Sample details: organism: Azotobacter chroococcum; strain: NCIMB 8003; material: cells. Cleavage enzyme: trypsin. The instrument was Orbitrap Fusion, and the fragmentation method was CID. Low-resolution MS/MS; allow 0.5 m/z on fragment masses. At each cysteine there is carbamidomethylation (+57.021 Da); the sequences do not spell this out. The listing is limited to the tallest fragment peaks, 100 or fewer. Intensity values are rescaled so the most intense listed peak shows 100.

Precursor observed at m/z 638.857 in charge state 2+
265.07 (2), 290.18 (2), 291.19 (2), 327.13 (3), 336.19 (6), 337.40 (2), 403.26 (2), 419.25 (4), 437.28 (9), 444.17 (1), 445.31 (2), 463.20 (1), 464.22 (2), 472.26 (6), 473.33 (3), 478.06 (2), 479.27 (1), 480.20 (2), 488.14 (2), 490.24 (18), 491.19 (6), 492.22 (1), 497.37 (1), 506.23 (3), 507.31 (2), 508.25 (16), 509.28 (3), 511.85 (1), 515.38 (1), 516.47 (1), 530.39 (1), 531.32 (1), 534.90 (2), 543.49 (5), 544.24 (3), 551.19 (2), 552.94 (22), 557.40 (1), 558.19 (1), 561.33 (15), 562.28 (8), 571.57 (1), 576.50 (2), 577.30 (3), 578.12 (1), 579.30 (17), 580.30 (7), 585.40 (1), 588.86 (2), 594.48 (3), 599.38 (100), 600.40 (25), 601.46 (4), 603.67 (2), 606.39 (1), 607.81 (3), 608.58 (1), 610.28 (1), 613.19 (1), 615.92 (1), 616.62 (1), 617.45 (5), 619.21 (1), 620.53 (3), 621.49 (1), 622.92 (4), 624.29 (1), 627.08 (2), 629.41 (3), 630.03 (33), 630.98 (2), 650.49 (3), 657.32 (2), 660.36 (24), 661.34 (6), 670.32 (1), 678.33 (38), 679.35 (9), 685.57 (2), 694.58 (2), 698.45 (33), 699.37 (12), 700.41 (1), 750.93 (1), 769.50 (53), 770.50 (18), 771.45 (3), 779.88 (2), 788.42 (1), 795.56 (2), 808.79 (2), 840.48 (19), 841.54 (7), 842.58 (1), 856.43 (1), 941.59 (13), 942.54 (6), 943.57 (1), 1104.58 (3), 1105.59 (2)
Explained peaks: {"599.38": "y5", "698.45": "y6", "769.50": "y7", "840.48": "y8", "941.59": "y9", "1104.58": "y10", "552.94": "y10^2", "336.19": "b3", "437.28": "b4", "508.25": "b5", "579.30": "b6", "678.33": "b7", "419.25": "b4-18", "490.24": "b5-18", "561.33": "b6-18", "660.36": "b7-18", "480.20": "a5", "630.03": "p-18^2", "491.19": "b5-18 iso1", "509.28": "b5 iso1", "580.30": "b6 iso1", "600.40": "y5 iso1", "661.34": "b7-18 iso1", "679.35": "b7 iso1", "699.37": "y6 iso1", "770.50": "y7 iso1", "841.54": "y8 iso1", "942.54": "y9 iso1", "1105.59": "y10 iso1"}
Top candidate: TAYTAAVPVIDR - 99%
Elemental formula: C57H93N15O18
Calculated monoisotopic mass: 1275.6823 Da
Matched intensity: 79%
Backbone bonds with an ion: 6 of 11
Order not fixed by the main ion series: T1-A2, P8-R12